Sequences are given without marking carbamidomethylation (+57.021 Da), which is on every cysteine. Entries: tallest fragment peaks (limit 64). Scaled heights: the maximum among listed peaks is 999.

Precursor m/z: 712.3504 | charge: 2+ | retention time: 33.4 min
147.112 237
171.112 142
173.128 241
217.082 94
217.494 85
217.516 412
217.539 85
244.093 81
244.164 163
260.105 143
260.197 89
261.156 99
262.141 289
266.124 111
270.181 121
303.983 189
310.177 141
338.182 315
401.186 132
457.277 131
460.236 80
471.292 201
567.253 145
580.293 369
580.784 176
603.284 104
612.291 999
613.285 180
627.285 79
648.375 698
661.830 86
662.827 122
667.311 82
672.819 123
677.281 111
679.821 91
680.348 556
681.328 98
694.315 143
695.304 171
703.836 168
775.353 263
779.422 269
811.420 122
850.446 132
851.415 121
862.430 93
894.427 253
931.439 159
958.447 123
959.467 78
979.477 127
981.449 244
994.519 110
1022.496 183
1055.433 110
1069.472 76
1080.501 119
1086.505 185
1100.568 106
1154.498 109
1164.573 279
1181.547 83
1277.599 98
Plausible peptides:
#1 TVHQM[Oxidation]FSTTLDK | 0.99
Chemical formula: C61H98N16O21S
Error: +3.5 ppm
Protein: Long-chain-fatty-acid--CoA ligase ACSBG1 (ACSBG1, Q2KHW5)
Location: 87-98
Ions assigned: 147.112 y1, 173.128 a2, 262.141 y2, 338.182 b3, 580.293 y10-CH4SO 2+, 603.284 y10-H2O 2+, 612.291 y10 2+, 613.285 b5, 661.830 y11 2+, 680.348 precursor-CH4SO 2+, 703.836 precursor-NH3 2+, 811.420 y7, 958.447 y8, 1069.472 y9-NH3, 1086.505 y9, 1277.599 b11

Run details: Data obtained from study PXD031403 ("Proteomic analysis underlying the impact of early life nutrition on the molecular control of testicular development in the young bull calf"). The biological source of the sample is Bos taurus. The sample: material: testes parenchyma. Digestion protease: trypsin. Acquisition details: instrument Q Exactive, fragmentation HCD.